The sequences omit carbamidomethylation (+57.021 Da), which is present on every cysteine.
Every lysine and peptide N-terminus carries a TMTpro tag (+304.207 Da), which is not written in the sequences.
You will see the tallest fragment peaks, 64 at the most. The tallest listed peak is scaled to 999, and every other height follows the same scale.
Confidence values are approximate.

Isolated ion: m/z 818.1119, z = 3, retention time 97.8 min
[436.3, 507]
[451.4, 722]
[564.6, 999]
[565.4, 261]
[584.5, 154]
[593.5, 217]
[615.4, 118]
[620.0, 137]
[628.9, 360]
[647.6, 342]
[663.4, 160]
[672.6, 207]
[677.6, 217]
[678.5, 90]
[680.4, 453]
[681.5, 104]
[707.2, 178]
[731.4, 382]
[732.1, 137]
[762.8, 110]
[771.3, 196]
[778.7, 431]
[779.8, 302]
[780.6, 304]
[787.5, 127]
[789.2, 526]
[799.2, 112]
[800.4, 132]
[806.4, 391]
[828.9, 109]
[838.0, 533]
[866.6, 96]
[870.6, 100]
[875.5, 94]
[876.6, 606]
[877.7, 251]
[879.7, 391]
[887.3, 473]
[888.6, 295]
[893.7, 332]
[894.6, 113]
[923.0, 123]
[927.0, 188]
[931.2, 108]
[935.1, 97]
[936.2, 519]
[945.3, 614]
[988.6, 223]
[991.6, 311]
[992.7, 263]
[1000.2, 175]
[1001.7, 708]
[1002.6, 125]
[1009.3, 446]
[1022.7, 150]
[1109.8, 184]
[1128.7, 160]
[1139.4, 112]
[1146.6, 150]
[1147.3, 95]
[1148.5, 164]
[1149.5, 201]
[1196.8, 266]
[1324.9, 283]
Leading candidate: MPFPVN[Deamidated]HGASSEDTLLK
ID confidence: 98%
Alternative assignments: none
Modified residues: deamidation on N6; Monoisotopic mass: 2451.2965 Da; Intensity explained: 72%; Cleavages seen: 14 of 16; Protein match: Ubiquitin carboxyl-terminal hydrolase isozyme L1 (UCHL1, P09936); Location: 179-195; Species: Homo sapiens
Fragment matches: 436.3 [b1+], 451.4 [y1+], 564.6 [y2+], 584.5 [b8-H2O++], 593.5 [b8++], 620.0 [b9-H2O++], 628.9 [b9++], 672.6 [b10++], 677.6 [y3+], 678.5 [y3+ iso1], 680.4 [b3+], 681.5 [b3+ iso1], 707.2 [b11-H2O++], 731.4 [y11++], 778.7 [y4+], 780.6 [b12++], 789.2 [y12++], 838.0 [b13++], 876.6 [b5+], 877.7 [b5+ iso1], 879.7 [b14-H2O++], 887.3 [y14++], 888.6 [b14++], 893.7 [y5+], 894.6 [y5+ iso1], 936.2 [b15-H2O++], 945.3 [b15++], 991.6 [b6+], 1001.7 [b16++], 1009.3 [y16++], 1022.7 [y6+], 1109.8 [y7+], 1128.7 [b7+], 1196.8 [y8+], 1324.9 [y10+]

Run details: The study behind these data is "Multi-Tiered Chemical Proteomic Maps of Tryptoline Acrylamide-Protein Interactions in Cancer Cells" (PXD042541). Species sampled: Homo sapiens. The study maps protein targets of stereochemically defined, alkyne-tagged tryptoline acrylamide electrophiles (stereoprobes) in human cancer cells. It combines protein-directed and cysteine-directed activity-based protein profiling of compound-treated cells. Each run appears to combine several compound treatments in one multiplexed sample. Recorded for this sample: strain: Ramos; material: cells. Peptides were produced with trypsin as the protease. Fragmentation technique: CID. Fragment masses are of low resolution, good to about 0.5 m/z.